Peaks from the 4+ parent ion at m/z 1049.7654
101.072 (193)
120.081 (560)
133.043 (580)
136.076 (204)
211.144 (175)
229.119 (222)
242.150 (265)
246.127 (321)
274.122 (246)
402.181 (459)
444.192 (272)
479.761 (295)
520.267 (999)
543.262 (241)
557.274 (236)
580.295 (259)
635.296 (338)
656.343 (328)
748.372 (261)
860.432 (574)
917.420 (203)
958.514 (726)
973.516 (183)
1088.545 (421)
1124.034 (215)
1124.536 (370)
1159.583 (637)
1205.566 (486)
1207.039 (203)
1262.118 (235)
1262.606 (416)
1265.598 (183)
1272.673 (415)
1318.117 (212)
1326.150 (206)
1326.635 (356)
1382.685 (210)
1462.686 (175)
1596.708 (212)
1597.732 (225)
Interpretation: IPSMQVGFIDAIC(cam)LQLYEALTHVSEDC(cam)FPLLDGC(cam)RK
Reliability: highly likely, 95%
Modified residues: carbamidomethylation on C13, carbamidomethylation on C27 and carbamidomethylation on C34
Elemental formula: C185H291N47O56S4
Monoisotopic mass: 4195.0251 Da
Precursor mass error: +1.8 ppm
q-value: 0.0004
Protein: cGMP-specific 3',5'-cyclic phosphodiesterase (PDE5A, O76074)
Protein's organism: Homo sapiens
Order not shown by the fragments: I1-P2, S3-Q5, G7-F8, E18-V23, S24-D26, C27-F28, P29-L30, G33-K36
Peaks accounted for: y4 (520.267); y8 (958.514); b11 (1159.583); imm C(cam) (133.043); b8 (860.432); imm F (120.081); y20(2+) (1205.566); int. C(cam)LQ (402.181); b10 (1088.545); b12 (1272.673); y19(2+)+i (1124.536); y5 (635.296); b6 (656.343); int. IC(cam)-28 (246.127); y8(2+) (479.761); int. PSMQ (444.192); int. LQ (242.150); y6 (748.372); int. IC(cam) (274.122); int. PSMQV (543.262); b5 (557.274); y21(2+) (1262.118); int. ID (229.119); y19(2+) (1124.034); y13 (1596.708); y23(2+) (1382.685); y22(2+) (1326.150); imm Y (136.076); imm Q (101.072); y10 (1265.598); b9 (973.516); b2 (211.144); y24(2+) (1462.686)

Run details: Organisms in this study: Homo sapiens and Mus musculus. Sample conditions: material: exosomes from cell culture supernatant; extract: sequential ultracentrifugation, tryptic digest. Proteins were digested with trypsin. Fragmentation type: HCD.